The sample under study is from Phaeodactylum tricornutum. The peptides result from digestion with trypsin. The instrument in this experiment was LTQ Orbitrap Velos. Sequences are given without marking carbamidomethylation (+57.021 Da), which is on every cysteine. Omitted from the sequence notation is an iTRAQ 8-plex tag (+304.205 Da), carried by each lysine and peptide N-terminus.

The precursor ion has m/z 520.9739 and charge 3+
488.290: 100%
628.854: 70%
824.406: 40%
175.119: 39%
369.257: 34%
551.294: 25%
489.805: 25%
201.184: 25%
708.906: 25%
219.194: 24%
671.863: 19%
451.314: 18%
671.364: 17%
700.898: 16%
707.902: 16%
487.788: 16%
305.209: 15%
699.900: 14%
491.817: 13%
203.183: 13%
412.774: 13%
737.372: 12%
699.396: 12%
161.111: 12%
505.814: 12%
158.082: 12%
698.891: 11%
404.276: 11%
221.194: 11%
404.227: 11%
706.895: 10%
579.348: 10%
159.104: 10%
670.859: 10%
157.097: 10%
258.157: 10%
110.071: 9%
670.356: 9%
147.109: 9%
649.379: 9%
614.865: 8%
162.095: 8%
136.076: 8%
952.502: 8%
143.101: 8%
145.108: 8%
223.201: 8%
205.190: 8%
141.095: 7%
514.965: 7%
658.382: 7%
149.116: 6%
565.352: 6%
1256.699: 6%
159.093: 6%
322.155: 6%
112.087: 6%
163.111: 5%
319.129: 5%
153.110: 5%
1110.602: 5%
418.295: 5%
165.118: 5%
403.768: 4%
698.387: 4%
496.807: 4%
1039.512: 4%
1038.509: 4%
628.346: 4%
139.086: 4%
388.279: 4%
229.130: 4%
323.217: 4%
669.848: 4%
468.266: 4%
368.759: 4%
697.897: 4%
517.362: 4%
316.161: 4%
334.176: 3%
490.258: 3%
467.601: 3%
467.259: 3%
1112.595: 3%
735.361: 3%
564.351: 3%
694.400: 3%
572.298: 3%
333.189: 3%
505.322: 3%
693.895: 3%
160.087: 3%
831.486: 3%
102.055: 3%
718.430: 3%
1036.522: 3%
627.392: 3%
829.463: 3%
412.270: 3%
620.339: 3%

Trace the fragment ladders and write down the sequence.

From precursor m/z 520.9739 and charge 3+, the neutral mass comes to 1559.900 Da.

Stepping through the y ions from the C-terminus, beginning from water plus a proton (19.018):
y1 175.119: +156.101 = R
y3 333.189: +158.070 = possibly A + S, or G + T
y4 404.227: +71.038 = A
y5 551.294: +147.067 = F
y6 737.372: +186.078 = W
y7 824.406: +87.034 = S
Last y -> MH+ (whole peptide): 736.50 = K(+304.21) with the terminal +304.21

Together the steps give KSWFA<gap 158.070>R, with each open stretch written as its mass.

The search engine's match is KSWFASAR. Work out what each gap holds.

158.070: SA, 158.069 by calculation
Total: 1559.903 Da calculated, 1559.900 Da from the precursor.

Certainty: very high, 99%
Fragment assignments: 112.087 -> R-NH3 immonium, 159.093 -> W immonium, 175.119 -> y1, 229.130 -> y2-NH3, 305.209 -> intact tag, 316.161 -> y3-NH3, 333.189 -> y3, 369.257 -> b1²⁺, 403.768 -> b2-H2O²⁺, 404.227 -> y4, 412.774 -> b2²⁺, 496.807 -> b3-H2O²⁺, 505.814 -> b3²⁺, 514.965 -> p-H2O³⁺, 551.294 -> y5, 579.348 -> b4²⁺, 614.865 -> b5²⁺, 649.379 -> b6-H2O²⁺, 658.382 -> b6²⁺, 693.895 -> b7²⁺, 694.400 -> b7²⁺ M+1, 737.372 -> y6, 824.406 -> y7